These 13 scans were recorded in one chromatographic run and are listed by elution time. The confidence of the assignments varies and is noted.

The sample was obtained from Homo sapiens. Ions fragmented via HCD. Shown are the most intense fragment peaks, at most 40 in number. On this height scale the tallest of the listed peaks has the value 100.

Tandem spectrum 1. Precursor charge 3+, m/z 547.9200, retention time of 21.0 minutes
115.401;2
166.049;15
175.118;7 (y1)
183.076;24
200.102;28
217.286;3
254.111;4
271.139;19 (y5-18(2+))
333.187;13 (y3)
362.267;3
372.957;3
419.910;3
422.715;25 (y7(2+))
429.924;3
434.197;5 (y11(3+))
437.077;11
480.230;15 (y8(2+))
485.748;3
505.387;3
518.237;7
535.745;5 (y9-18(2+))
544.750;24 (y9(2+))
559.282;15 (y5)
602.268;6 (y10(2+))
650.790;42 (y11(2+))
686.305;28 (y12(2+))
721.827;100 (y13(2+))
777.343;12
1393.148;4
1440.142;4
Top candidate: [+43.0058]-RAAPDEDREPESAR
Certainty: almost certain
Molecular formula: C64H104N24O27
Organism: Homo sapiens
Neutral mass: 1640.738 Da

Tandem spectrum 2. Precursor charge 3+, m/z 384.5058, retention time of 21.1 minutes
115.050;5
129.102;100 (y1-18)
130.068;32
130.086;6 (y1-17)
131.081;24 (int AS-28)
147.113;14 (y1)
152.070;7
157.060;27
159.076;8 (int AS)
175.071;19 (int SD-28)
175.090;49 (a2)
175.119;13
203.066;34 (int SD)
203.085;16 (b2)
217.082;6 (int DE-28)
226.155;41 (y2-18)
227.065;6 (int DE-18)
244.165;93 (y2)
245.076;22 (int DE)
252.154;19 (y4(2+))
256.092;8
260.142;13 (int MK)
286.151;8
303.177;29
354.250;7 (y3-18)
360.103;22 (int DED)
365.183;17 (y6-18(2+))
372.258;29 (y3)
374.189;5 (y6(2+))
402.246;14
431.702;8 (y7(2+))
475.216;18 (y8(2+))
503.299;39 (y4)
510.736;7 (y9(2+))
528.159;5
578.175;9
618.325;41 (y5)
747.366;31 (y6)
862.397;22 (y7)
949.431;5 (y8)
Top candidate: MASDEDMKPK
Certainty: almost certain
Molecular formula: C46H78N12O18S2
Organism: Homo sapiens
Neutral mass: 1150.496 Da

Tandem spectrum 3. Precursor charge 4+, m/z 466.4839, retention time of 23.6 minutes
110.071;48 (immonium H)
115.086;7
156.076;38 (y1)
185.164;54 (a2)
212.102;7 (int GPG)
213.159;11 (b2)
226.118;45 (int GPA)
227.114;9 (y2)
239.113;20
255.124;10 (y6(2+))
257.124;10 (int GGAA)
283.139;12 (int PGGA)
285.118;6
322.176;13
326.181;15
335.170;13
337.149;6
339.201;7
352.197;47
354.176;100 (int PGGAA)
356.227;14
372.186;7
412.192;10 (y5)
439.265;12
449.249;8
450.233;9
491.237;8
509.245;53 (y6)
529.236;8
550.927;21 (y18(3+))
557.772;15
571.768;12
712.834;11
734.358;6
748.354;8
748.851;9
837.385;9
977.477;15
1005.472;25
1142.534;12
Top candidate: VLGGQ[+0.9840]ERPGPGPAHPGGAAH
Certainty: more likely than not
Next best: VLGGQERPGPGPAHPGGAAH with an M+1 precursor, less likely
The extra dalton could be deamidation or an isotope peak.
Organism: Homo sapiens
Neutral mass: 1861.906 Da

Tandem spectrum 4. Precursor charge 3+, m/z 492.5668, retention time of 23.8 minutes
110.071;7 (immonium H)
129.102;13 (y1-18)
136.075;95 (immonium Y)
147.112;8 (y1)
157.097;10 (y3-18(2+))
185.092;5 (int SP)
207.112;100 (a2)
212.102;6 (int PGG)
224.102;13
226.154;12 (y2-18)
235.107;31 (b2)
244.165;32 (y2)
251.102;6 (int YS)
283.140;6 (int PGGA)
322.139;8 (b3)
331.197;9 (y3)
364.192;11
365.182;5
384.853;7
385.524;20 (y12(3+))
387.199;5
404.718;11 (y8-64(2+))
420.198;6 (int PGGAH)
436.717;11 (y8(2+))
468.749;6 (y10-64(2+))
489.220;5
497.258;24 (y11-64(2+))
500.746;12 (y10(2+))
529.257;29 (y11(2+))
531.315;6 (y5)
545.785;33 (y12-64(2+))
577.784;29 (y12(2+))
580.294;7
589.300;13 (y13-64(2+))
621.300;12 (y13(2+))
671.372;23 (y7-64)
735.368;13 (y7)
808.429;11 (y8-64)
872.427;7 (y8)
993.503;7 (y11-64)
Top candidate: AYSPGGAHGM[+15.9949]LSSPK
Certainty: almost certain
Molecular formula: C63H98N18O21S
Organism: Homo sapiens
Neutral mass: 1474.679 Da

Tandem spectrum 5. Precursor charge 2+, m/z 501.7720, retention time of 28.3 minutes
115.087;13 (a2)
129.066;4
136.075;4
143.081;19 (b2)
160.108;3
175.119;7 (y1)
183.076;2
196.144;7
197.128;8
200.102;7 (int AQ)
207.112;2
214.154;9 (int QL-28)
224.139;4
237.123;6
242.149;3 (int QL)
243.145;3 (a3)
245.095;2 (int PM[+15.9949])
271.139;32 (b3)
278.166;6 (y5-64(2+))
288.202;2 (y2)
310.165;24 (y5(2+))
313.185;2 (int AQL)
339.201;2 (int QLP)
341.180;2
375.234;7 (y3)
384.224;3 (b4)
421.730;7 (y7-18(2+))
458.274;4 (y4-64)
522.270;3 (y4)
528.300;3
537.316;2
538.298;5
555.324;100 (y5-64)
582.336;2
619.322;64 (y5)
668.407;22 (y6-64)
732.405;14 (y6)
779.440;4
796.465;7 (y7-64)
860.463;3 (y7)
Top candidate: AAQLPM[+15.9949]SIR
Certainty: almost certain
Molecular formula: C42H75N13O13S
Organism: Homo sapiens
Neutral mass: 1001.529 Da

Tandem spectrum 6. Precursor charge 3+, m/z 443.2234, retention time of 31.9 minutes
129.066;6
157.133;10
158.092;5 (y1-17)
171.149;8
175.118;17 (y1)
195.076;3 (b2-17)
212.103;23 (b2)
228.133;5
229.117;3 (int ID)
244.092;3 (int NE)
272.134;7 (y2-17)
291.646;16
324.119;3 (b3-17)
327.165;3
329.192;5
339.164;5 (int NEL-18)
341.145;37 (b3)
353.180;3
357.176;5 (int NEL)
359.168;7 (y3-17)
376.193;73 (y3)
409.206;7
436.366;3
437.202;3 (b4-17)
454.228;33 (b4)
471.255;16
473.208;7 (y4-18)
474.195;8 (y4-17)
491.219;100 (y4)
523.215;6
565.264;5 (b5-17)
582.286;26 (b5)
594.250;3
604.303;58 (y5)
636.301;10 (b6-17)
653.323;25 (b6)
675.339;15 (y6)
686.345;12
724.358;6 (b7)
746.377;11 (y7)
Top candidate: PNELQAAIDSNR
Certainty: almost certain
Molecular formula: C54H90N18O21
Organism: Homo sapiens
Neutral mass: 1326.648 Da

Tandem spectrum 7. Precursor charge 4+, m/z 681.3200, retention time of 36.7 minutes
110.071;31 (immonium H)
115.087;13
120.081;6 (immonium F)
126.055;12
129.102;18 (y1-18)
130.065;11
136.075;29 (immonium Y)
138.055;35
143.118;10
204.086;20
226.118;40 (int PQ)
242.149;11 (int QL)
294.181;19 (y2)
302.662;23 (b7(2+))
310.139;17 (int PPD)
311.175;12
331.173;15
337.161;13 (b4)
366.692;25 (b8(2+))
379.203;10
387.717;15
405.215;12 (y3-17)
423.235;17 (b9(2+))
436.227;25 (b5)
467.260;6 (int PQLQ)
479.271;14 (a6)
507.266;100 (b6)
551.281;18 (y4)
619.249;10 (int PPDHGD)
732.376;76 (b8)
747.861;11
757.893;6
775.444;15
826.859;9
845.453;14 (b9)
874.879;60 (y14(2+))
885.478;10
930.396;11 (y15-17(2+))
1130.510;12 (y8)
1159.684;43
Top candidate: GAAHVAPQLQPPDHGDWTYEEQFK with an M+1 precursor
Certainty: highly likely
Molecular formula: C123H173N33O38
Organism: Homo sapiens
Neutral mass: 2721.251 Da (M+1 peak)

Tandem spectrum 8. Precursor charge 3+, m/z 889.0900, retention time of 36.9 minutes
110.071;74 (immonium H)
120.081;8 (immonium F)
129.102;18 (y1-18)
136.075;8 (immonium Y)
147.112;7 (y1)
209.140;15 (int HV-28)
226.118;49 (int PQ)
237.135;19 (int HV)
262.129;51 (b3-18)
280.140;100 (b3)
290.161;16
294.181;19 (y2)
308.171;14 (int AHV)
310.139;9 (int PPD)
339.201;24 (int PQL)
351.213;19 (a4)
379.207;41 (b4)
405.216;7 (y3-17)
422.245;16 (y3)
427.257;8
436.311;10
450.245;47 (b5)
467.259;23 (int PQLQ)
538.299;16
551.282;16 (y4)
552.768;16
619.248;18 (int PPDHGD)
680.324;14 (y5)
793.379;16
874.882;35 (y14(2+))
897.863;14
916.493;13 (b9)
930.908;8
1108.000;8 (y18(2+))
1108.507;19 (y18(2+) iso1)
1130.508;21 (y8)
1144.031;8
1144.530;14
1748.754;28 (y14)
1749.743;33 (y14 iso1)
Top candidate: AAHVAPQLQPPDHGDWTYEEQFK with an M+1 precursor
Certainty: highly likely
Molecular formula: C121H170N32O37
Organism: Homo sapiens
Neutral mass: 2664.248 Da (M+1 peak)

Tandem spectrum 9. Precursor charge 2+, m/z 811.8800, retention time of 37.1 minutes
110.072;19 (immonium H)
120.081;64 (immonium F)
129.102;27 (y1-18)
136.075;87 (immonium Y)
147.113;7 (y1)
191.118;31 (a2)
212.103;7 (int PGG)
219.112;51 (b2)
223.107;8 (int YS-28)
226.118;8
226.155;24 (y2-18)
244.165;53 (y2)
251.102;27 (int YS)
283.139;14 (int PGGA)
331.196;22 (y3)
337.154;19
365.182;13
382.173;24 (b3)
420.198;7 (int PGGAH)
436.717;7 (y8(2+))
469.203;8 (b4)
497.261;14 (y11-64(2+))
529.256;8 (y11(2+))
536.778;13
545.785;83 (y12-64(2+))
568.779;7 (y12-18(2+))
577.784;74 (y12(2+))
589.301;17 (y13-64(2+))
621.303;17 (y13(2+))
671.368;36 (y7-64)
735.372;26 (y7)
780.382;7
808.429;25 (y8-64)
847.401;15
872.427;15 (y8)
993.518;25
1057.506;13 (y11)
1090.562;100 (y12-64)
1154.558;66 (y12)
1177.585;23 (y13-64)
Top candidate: FAYSPGGAHGM[+15.9949]LSSPK
Certainty: almost certain
Molecular formula: C72H107N19O22S
Organism: Homo sapiens
Neutral mass: 1621.745 Da

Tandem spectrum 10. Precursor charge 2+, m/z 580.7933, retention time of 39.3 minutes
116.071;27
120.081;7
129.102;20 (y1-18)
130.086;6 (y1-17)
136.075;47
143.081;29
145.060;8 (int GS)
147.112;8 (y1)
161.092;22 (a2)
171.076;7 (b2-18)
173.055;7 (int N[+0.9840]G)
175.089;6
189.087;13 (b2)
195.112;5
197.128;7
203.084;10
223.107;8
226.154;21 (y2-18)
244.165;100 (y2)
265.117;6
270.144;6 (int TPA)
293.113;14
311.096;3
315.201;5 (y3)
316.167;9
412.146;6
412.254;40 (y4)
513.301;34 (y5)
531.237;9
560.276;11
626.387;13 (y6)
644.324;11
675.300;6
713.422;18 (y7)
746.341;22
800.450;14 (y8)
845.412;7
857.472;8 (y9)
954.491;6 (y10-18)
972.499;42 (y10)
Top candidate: STN[+0.9840]GSSITPAPK
Certainty: almost certain
Molecular formula: C48H81N13O20
Organism: Homo sapiens
Neutral mass: 1159.572 Da

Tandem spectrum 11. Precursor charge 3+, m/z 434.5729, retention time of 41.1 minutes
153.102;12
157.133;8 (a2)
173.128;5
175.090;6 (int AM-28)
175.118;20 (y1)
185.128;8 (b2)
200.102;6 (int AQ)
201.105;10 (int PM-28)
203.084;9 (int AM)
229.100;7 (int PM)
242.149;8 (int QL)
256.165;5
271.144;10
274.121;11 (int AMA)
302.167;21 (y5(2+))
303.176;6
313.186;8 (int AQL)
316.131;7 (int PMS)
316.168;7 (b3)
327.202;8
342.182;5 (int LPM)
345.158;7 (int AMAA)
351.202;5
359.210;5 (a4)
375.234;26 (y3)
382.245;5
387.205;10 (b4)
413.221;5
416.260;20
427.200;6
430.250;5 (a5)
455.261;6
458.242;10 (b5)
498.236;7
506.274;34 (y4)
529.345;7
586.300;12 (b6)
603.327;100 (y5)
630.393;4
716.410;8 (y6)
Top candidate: LAMAAQLPMSIR
Certainty: almost certain
Molecular formula: C56H100N16O15S2
Organism: Homo sapiens
Neutral mass: 1300.697 Da

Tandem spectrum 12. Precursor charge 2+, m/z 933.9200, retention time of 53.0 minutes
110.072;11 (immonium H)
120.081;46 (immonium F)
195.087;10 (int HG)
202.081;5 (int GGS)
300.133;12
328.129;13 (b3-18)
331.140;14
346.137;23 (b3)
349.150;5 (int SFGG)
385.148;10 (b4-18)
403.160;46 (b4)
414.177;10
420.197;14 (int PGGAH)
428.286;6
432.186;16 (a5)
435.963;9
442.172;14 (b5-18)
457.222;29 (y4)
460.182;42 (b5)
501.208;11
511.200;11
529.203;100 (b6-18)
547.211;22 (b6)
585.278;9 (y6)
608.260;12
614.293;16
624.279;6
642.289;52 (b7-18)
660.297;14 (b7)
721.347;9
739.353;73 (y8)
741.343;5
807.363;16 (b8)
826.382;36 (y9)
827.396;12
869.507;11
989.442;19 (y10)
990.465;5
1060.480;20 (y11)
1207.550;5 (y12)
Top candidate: [-17.0265]-QSFGGSLFAYSPGGAHGML
Certainty: highly likely
Molecular formula: C85H119N21O25S
Organism: Homo sapiens
Neutral mass: 1865.825 Da

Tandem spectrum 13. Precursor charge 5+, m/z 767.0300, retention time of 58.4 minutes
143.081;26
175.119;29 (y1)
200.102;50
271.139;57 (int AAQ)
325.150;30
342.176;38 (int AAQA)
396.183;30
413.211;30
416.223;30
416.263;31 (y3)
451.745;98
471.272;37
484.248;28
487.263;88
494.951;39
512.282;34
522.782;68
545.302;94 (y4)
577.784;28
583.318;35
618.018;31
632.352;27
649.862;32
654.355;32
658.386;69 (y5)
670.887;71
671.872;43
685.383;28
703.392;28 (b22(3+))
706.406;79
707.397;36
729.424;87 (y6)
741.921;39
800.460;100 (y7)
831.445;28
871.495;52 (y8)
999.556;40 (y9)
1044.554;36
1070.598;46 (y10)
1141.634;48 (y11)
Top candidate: [+43.0058]-GRLPVSLAGHPVVAAQAAAVQAAAAQAAVAAQAAALEQLR
Certainty: highly likely
Molecular formula: C166H280N54O50
Organism: Homo sapiens
Neutral mass: 3830.114 Da